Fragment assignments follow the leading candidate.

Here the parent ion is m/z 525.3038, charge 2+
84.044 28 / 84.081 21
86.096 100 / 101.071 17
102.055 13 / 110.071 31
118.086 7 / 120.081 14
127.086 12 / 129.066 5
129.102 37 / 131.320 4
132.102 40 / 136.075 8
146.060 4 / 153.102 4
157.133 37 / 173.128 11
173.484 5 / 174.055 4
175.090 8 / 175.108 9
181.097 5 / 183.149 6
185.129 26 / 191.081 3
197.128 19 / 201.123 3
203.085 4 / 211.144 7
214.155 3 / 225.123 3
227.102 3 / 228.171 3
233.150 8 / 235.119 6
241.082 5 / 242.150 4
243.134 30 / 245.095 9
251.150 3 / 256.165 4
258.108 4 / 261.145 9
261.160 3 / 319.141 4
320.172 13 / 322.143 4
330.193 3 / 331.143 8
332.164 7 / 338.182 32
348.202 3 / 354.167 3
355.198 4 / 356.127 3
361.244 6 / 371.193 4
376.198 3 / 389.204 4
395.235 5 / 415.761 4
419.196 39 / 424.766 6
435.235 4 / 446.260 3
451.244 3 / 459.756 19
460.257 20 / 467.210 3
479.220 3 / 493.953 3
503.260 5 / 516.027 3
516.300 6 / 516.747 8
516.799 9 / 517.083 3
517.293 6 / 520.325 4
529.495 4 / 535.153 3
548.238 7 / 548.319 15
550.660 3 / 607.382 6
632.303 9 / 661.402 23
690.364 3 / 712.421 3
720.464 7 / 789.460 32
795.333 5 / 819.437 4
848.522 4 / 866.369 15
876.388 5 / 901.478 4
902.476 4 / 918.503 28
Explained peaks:
- y1, 132.102
- y2, 261.145
- y3, 389.204
- y6, 712.421
- b2, 201.123
- b3, 338.182
- b4, 435.235
- b5, 548.319
- b6, 661.402
- b7, 789.460
- b7++, 395.235
- b8, 918.503
- b8++, 459.756
- y2-H2O, 243.134
- y3-H2O, 371.193
- b3-H2O, 320.172
- b8-NH3, 901.478
- b8-NH3++, 451.244
- a2, 173.128
- a5, 520.325
- precursor-H2O++, 516.300
- int. PL-CO, 183.149
- int. PL, 211.144
- int. LQ-CO, 214.155
- int. HP, 235.119
- int. LQ, 242.150
- int. LH, 251.150
- int. QE, 258.108
- int. LHP, 348.202
- imm E-H2O, 84.044
- imm L/I, 86.096
- imm Q, 101.071
- imm E, 102.055
- imm H, 110.071
- b8++ isotope, 460.257
- b8-NH3 isotope, 902.476
Candidate peptides:
- SLHPLLQEI (confident, 99%)
Monoisotopic mass: 1048.5917 Da | Error: +1.3 ppm | Backbone bonds with an ion: 7 of 8 | Neutral mass: 1048.593 Da | Stretches of unproven order: S1-L2

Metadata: The sample analysed here came from Homo sapiens. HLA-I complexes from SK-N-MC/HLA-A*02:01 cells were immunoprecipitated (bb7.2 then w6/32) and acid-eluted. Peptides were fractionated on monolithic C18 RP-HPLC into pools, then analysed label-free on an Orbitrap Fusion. Experimental condition: run type: fraction series; strain: SK-N-MC expressing HLA-A*02:01; material: cells; health: Ewing sarcoma; treatment: interferon gamma; dose: 100 IU/mL; time: 24 h; extract: HLA class I peptides (bb7.2 immunoprecipitation); fraction: 6. These are peptides measured without any protease digest. Spectra were acquired by HCD fragmentation; the instrument was Orbitrap Fusion.